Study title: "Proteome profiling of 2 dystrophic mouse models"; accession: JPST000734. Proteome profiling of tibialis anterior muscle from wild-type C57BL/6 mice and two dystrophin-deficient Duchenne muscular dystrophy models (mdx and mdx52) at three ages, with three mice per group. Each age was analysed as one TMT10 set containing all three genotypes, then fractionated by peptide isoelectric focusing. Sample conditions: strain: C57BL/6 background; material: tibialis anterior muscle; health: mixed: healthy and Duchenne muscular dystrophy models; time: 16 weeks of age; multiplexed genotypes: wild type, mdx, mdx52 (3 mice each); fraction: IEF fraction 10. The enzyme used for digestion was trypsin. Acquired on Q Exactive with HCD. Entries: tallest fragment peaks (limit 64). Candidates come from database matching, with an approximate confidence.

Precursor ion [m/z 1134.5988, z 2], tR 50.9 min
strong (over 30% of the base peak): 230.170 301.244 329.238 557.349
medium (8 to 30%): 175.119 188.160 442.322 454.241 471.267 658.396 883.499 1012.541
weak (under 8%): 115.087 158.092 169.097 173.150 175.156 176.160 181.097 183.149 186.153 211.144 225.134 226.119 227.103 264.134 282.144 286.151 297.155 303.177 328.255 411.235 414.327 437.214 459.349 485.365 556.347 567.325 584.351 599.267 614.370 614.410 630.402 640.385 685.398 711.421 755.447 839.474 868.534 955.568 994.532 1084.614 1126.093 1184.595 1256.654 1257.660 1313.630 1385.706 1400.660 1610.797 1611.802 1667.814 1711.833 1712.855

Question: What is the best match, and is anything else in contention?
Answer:
#1 [+229.1629]-VLDTPLSEGDEPTTLPAQR (very high, 99%)

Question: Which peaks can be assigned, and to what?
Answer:
175.119 → y1
303.177 → y2
471.267 → y4
584.351 → y5
685.398 → y6
883.499 → y8
1012.541 → y9
1184.595 → y11
1313.630 → y12
1400.660 → y13
1610.797 → y15
1711.833 → y16
329.238 → b1
442.322 → b2
557.349 → b3
658.396 → b4
755.447 → b5
868.534 → b6
955.568 → b7
1084.614 → b8
1256.654 → b10
1385.706 → b11
158.092 → y1-17
286.151 → y2-17
454.241 → y4-17
567.325 → y5-17
994.532 → y9-18
640.385 → b4-18
301.244 → a1
414.327 → a2
630.402 → a4
1126.093 → precursor-17^2+
169.097 → internal PA
183.149 → internal PL-28
211.144 → internal PL
227.103 → internal EP
297.155 → internal PAQ
599.267 → internal PLSEGD
230.170 → cleaved tag
1257.660 → b10 iso1
1611.802 → y15 iso1

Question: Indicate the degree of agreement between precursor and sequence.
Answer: Theoretical m/z = 1134.5997, thus error = -0.8 ppm.

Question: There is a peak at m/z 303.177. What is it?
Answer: m/z 303.177, ion y2, the last 2 residues (QR), charge 1+.